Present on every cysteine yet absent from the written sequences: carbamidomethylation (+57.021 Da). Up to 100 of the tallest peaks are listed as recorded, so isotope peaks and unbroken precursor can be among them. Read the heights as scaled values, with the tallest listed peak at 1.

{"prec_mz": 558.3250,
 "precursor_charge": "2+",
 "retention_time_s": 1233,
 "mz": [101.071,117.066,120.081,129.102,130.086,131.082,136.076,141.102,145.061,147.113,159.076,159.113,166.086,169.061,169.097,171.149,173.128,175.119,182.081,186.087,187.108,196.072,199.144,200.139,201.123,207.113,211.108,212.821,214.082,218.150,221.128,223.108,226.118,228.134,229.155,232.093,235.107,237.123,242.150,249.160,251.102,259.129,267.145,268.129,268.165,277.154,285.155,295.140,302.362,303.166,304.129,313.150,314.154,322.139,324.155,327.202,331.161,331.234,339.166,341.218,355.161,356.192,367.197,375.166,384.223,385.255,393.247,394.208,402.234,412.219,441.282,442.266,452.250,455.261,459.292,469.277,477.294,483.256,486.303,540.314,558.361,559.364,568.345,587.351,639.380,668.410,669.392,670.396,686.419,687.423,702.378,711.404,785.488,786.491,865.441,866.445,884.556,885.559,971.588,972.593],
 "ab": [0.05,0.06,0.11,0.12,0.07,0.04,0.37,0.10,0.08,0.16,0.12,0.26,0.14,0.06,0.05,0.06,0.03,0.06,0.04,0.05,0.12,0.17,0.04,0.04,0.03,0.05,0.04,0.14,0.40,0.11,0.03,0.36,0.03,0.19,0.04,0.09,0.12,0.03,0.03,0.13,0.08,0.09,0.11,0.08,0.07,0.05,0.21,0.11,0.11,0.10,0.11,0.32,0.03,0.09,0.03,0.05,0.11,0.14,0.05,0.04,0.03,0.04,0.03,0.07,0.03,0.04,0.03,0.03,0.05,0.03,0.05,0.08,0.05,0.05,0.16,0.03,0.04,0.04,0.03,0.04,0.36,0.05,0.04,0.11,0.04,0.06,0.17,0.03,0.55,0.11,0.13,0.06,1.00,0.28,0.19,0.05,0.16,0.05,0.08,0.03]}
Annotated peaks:
y1 147.113
y2 218.150
y3 331.234
y4 459.292
y6 686.419
y7 785.488
y7²⁺ 393.247
y8 884.556
y9 971.588
b2 145.061
b3 232.093
b4 331.161
y1-H2O 129.102
y1-NH3 130.086
y2-H2O 200.139
y2-NH3 201.123
y4-H2O 441.282
y4-NH3 442.266
y6-NH3 669.392
y9-H2O²⁺ 477.294
b3-H2O 214.082
b4-H2O 313.150
b5-H2O 412.219
a2 117.066
a4 303.166
VVQ internal 327.202
VQL internal 341.218
QVQ internal 356.192
VQVQ internal 455.261
QVQL internal 469.277
Q immonium 101.071
b4-H2O iso1 314.154
y6-NH3 iso1 670.396
y6 iso1 687.423
y7 iso1 786.491
y8 iso1 885.559
y9 iso1 972.593
Best hit: GSSVVQVQLAK (high)
Modifications: none; Formula: C48H86N14O16; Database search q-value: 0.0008

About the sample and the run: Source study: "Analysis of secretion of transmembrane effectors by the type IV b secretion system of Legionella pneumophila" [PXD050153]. Source species: Legionella pneumophila. Digest: trypsin. Instrument used: Q Exactive. Fragmentation used: HCD.